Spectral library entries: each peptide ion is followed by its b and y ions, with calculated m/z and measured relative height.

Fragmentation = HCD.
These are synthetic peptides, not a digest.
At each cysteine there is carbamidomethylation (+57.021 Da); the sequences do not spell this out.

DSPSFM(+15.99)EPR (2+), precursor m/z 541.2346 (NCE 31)
BEGIN PEAKS
175.119 (5) (y1)
203.066 (7) (b2)
272.172 (27) (y2)
348.163 (2) (y5++)
401.214 (4) (y3)
440.205 (100) (y7++)
483.721 (2) (y8++)
548.250 (10) (y4)
695.318 (20) (y5)
782.350 (33) (y6)
879.403 (20) (y7)
END PEAKS

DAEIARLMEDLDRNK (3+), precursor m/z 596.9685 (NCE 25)
BEGIN PEAKS
147.113 (7) (y1)
187.071 (43) (b2)
209.132 (16) (y3++)
261.156 (4) (y2)
316.114 (48) (b3)
323.188 (29) (y5++)
328.672 (4) (b6++)
380.701 (14) (y6++)
385.214 (3) (b7++)
417.257 (7) (y3)
429.198 (7) (b4)
445.222 (9) (y7++)
450.734 (2) (b8++)
510.743 (5) (y8++)
515.255 (5) (b9++)
532.284 (12) (y4)
567.285 (3) (y9++)
572.769 (2) (b10++)
656.336 (6) (b6)
680.854 (90) (y11++)
737.396 (98) (y12++)
760.395 (13) (y6)
764.875 (3) (b13++)
769.420 (13) (b7)
801.917 (100) (y13++)
821.896 (10) (b14++)
837.436 (3) (y14++)
889.437 (11) (y7)
900.461 (5) (b8)
1029.503 (3) (b9)
1144.530 (9) (b10)
1372.641 (3) (b12)
END PEAKS

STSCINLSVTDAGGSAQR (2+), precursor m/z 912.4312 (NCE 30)
BEGIN PEAKS
175.119 (11) (y1)
189.087 (7) (b2)
436.150 (7) (b4)
518.268 (8) (y5)
549.234 (8) (b5)
575.290 (22) (y6)
646.327 (28) (y7)
663.277 (7) (b6)
761.354 (21) (y8)
776.361 (12) (b7)
862.401 (65) (y9)
863.393 (12) (b8)
961.470 (44) (y10)
962.461 (8) (b9)
1048.502 (100) (y11)
1161.586 (29) (y12)
1275.629 (64) (y13)
1388.713 (11) (y14)
END PEAKS

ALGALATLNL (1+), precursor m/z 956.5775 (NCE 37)
BEGIN PEAKS
132.102 (1) (y1)
185.128 (29) (b2)
242.150 (100) (b3)
246.145 (11) (y2)
313.187 (81) (b4)
359.229 (1) (y3)
426.271 (15) (b5)
497.308 (5) (b6)
598.356 (3) (b7)
END PEAKS